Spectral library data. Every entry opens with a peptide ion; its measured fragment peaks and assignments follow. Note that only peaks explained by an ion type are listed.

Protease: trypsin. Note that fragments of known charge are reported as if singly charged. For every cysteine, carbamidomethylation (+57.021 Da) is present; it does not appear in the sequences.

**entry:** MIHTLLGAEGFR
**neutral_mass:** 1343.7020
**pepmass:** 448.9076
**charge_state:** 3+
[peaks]
101.071 = 22 int(GA-CO), 102.055 = 32 imm E,
110.072 = 54 imm H, 120.081 = 45 imm F,
129.066 = 15 int(GA), 158.092 = 13 y(1)-NH3,
175.119 = 65 y(1), 322.188 = 13 y(2),
379.209 = 89 y(3), 382.191 = 20 b(3),
465.226 = 24 b(4)-H2O, 483.238 = 37 b(4),
490.238 = 21 y(4)-H2O, 508.252 = 82 y(4),
568.327 = 15 a(5), 578.312 = 24 b(5)-H2O,
579.292 = 26 y(5), 596.325 = 16 b(5),
636.309 = 100 y(6)
Posterior probability: 99%